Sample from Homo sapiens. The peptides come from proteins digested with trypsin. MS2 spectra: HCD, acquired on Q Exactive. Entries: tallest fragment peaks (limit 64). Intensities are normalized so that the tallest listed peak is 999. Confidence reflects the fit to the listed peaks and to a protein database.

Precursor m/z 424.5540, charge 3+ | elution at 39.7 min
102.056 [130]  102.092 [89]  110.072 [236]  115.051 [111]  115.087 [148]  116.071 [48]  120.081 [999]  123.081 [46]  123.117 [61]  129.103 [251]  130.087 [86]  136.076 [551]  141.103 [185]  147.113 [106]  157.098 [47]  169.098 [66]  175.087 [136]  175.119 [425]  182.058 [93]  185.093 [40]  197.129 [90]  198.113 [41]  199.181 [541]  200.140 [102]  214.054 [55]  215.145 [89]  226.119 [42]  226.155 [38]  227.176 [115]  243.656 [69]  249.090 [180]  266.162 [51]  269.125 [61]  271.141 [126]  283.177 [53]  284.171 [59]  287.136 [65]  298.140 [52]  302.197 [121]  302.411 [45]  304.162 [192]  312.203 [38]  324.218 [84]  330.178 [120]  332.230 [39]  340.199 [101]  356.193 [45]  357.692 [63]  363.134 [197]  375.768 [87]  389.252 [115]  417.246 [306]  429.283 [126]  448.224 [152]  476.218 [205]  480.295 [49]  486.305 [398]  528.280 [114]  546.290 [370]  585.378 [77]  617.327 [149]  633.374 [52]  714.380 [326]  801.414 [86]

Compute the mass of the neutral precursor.
Using (m/z − 1.00728) × 3, the mass is 1270.640 Da.

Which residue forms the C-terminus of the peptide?
K, that is, lysine.

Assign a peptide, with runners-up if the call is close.
1. TM(+15.99)NIYFPK(+114.04)K: 0.99

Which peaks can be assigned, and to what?
Imm-F	120.081
Imm-Y	136.076
y3	486.305
y1-H2O	129.103
b4	476.218
b3	363.134
b2	249.090
a4	448.224
y2	389.252
y1	147.113
y1-NH3	130.087
y3++	243.656
y4	633.374
b2-CH4SO	185.093

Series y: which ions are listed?
y1, y2, y3 and y4.